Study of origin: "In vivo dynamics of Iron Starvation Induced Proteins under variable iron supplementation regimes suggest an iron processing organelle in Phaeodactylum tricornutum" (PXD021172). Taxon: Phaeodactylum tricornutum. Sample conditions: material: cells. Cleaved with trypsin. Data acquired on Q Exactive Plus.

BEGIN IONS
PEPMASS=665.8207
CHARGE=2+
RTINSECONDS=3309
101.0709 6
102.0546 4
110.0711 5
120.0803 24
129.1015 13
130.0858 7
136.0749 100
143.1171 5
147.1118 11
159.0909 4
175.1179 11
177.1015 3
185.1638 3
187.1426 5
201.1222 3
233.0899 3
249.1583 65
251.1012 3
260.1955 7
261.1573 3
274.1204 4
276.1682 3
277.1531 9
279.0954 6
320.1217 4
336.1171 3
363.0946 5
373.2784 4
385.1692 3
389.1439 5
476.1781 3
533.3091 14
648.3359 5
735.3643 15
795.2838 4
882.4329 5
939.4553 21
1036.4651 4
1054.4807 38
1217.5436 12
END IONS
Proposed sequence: IYDGFSDC[+57.0215]LLK
Confidence in the match: 0.99
Close rivals: none found
Modified residues: carbamidomethylation on C8; Elemental formula: C60H91N13O19S; Precursor error: -0.5 ppm; Observed mass: 1329.627 Da
Peak identities: F immonium (120.08), y1-H2O (129.10), y1-NH3 (130.09), Y immonium (136.07), y1 (147.11), a2 (249.16), internal YD-CO (251.10), y2 (260.20), internal C[+57.0215]L (274.12), b2 (277.15), internal YD (279.10), internal DGF (320.12), internal YDG (336.12), internal SDC[+57.0215] (363.09), y3 (373.28), internal DC[+57.0215]L (389.14), internal SDC[+57.0215]L (476.18), y4 (533.31), y5 (648.34), y6 (735.36), y7 (882.43), y8 (939.46), y9-H2O (1036.47), y9 (1054.48), y10 (1217.54)